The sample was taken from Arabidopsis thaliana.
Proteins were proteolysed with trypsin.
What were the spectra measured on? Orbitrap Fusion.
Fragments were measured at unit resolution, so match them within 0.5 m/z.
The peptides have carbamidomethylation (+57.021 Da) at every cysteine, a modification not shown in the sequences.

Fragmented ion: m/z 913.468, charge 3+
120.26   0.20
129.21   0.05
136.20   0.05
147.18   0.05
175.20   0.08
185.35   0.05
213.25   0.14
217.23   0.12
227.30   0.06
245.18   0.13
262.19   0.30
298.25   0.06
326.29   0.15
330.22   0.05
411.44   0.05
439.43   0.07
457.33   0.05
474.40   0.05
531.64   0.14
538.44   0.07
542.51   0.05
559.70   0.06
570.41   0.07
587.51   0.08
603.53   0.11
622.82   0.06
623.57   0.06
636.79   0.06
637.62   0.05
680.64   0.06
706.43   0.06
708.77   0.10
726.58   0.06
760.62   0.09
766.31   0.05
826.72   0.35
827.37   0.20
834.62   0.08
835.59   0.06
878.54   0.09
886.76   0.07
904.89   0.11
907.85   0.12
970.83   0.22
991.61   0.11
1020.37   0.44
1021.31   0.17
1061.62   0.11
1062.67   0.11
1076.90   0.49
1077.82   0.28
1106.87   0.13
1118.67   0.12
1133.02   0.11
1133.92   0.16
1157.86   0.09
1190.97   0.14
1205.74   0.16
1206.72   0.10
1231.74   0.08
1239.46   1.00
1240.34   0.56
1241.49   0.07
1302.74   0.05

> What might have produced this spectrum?
#1 FNPDIIVLCHGGPISGPEEAEFVLK: 0.99

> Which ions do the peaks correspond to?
{"Imm-F": 120.26, "y1-H2O": 129.21, "y1": 147.18, "b2-NH3": 245.18, "b2": 262.19, "b4-NH3": 457.33, "b4": 474.40, "y9^2+": 531.64, "b5-NH3": 570.41, "b5": 587.51, "y11^2+": 603.53, "y19^3+": 680.64, "y6": 706.43, "y13^2+": 708.77, "y23^3+": 826.72, "parent-H2O^3+": 907.85, "y18^2+": 970.83, "y19^2+": 1020.37, "y9": 1061.62, "y20^2+": 1076.90, "y10": 1118.67, "y21^2+": 1133.02, "y22^2+ or b22^2+": 1190.97, "y11": 1205.74, "y11 isotope": 1206.72, "y23^2+": 1239.46}